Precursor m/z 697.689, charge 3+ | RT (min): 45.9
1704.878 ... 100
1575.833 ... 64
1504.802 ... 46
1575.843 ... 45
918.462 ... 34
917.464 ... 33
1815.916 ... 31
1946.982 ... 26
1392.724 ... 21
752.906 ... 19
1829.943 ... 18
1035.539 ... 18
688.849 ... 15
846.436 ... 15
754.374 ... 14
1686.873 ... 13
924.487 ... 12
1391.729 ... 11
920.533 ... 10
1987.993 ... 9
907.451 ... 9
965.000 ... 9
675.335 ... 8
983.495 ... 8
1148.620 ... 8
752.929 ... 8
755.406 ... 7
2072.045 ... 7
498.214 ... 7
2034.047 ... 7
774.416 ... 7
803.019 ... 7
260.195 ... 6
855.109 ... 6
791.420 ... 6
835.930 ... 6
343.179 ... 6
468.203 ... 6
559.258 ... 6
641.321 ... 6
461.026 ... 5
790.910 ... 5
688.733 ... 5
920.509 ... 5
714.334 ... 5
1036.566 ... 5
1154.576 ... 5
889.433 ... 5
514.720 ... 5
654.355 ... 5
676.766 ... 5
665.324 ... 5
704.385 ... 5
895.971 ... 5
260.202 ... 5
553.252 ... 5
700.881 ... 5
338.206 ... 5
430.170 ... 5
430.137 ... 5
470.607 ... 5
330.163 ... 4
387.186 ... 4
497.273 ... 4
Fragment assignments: 260.195 [y2], 920.509 [y7], 1035.539 [y8], 1148.620 [y9], 1391.729 [y11], 1504.802 [y12], 752.906 [y12(2+)], 1575.833 [y13], 1704.878 [y14], 917.464 [y15(2+)], 1946.982 [y16], 2034.047 [y17], 387.186 [b4], 1686.873 [y14-18], 1815.916 [y15-18], 965.000 [y16-18(2+)], 498.214 [b5-18], 907.451 [b16-18(2+)], 330.163 [int(SLE)]
ID: GSLEEALNELDLDREFLK
Certainty: 99%
Alternatives: n/a
PTMs: none
Monoisotopic mass: 2090.0532 Da
Backbone bonds with an ion: 11 of 17
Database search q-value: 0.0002
Source protein: Glutamine synthetase (glnA, P0A9C7)
Protein positions: 413-430
Species: Escherichia coli
Precursor neutral mass: 2090.045 Da

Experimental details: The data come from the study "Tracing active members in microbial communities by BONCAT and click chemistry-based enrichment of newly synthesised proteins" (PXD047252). Organisms in this study: Saccharomyces cerevisiae and Escherichia coli str. K-12 substr. W3110. Conditions of this sample: extract: newly synthesised protein eluate (amino acid-blocked streptavidin beads). Proteins were digested with trypsin. Measured on Bruker Daltonics timsTOF series.